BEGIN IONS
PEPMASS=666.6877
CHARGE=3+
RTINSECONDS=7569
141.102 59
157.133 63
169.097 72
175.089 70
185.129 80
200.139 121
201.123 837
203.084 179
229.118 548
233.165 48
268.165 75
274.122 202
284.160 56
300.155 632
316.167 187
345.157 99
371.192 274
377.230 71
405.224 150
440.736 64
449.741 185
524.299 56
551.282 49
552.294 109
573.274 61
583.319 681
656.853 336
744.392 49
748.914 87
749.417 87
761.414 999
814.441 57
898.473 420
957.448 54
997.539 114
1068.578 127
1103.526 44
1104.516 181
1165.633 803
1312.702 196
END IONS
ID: DIAAMAIFPAVHPLTSTSR, probability 0.99
Molecular formula: C89H144N24O26S
Monoisotopic mass: 1997.0404 Da
Intensity explained: 91%
Bond coverage: 12 of 18
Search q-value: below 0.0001
From protein: ATP synthase subunit beta (atpD, Q6MGM7)
Neutral mass: 1997.041 Da
Order taken from the database: D1-I2, P13-L14, T15-R19
Fragment assignments:
| m/z | ion |
|---|---|
| 141.102 | internal PA-CO |
| 157.133 | internal IA-CO |
| 169.097 | internal PA |
| 175.089 | internal AM-CO |
| 185.129 | internal IA |
| 201.123 | a2 |
| 203.084 | internal AM |
| 229.118 | b2 |
| 268.165 | internal PAV |
| 274.122 | internal AAM |
| 300.155 | b3 |
| 316.167 | internal MAI |
| 345.157 | internal AAMA |
| 371.192 | b4 |
| 405.224 | internal PAVH |
| 440.736 | y8-H2O^2 |
| 449.741 | y8^2 |
| 551.282 | y5 |
| 573.274 | b6 |
| 583.319 | y11^2 |
| 656.853 | y12^2 |
| 744.392 | y7-NH3 |
| 748.914 | y14^2 |
| 749.417 | y14^2+i |
| 761.414 | y7 |
| 814.441 | y15^2 |
| 898.473 | y8 |
| 997.539 | y9 |
| 1068.578 | y10 |
| 1165.633 | y11 |
| 1312.702 | y12 |

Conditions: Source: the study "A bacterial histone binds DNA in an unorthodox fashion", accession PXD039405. The sample: organism: Bdellovibrio bacteriovorus; material: cells; extract: whole cell extract; method: Q Exactive, HCD, 120 min gradient. Peptides were generated by digestion with trypsin. Fragmentation method: HCD.